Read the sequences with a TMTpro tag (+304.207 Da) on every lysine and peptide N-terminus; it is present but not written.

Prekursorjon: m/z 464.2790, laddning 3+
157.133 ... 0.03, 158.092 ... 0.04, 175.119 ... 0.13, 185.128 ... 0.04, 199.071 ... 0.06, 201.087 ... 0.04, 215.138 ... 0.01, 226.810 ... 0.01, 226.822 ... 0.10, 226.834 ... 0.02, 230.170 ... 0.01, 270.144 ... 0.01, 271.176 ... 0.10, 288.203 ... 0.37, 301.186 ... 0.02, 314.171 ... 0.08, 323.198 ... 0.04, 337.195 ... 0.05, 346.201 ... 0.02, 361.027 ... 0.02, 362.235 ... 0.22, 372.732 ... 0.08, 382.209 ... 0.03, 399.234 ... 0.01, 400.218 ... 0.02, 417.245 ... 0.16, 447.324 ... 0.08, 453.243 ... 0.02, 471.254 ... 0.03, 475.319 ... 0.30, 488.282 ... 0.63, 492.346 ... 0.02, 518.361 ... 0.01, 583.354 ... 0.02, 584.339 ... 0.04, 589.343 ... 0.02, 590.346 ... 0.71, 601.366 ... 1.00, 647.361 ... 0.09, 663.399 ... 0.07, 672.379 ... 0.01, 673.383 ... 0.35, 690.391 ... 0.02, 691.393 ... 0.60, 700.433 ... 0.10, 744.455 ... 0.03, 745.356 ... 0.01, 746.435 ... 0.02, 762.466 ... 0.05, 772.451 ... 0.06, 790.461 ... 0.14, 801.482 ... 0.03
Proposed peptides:
1) GIDTVLAELR (confidence 0.99)
Mods: only the fixed ones
Chemical formula: C55[13C]7H108N14[15N]2O19
Theoretical neutral mass: 1389.8152 Da
Precursor mass error: -0.0 ppm
Matched intensity: 88%
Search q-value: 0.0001
Residues the ladder does not order: none
Ion assignments:
601.37  y5
590.35  b3
488.28  y4
691.39  b4
288.20  y2
673.38  b4-H2O
475.32  b2
362.24  b1
417.25  y3
790.46  b5
175.12  y1
271.18  y2-NH3
700.43  y6
447.32  a2
314.17  LAE internal
663.40  a4
772.45  b5-H2O
762.47  a5
584.34  y5-NH3
185.13  LA internal
158.09  y1-NH3
201.09  AE internal
157.13  LA-CO internal
801.48  y7
471.25  y4-NH3
301.19  y5^2
400.22  y3-NH3
583.35  y5-H2O
399.23  y3-H2O

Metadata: Proteolysis: trypsin. Data acquired on Orbitrap Fusion Lumos.